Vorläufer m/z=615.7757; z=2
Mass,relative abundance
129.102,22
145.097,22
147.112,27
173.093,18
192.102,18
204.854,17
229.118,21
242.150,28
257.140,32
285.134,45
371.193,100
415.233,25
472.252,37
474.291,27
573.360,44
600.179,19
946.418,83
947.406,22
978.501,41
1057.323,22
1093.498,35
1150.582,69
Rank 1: HFGC(+57.02)AWGPGNK
Match confidence: confident
Modifications: carbamidomethylation on C4; Molecular formula: C55H75N17O14S; Monoisotopic mass: 1229.5400 Da; Precursor mass error: -2.6 ppm; Bond coverage: 5 of 10; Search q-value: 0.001; Taxon: Trichoplusia ni
Explained peaks: 129.102 (y_1-H2O), 147.112 (y_1), 257.140 (a_2), 285.134 (b_2), 415.233 (y_4), 472.252 (y_5), 946.418 (y_9), 1093.498 (y_10)

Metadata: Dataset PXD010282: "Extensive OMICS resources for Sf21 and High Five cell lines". The study covers Spodoptera frugiperda and Trichoplusia ni. Conditions of this sample: strain: High Five; material: cells; extract: tryptic peptides, high pH reversed-phase prefractionated; method: MaxQuant Andromeda peak list, HCD FTMS. Protease used: trypsin. Peaks come from MaxQuant's processed lists, in which most multiply charged fragments are given as 1+.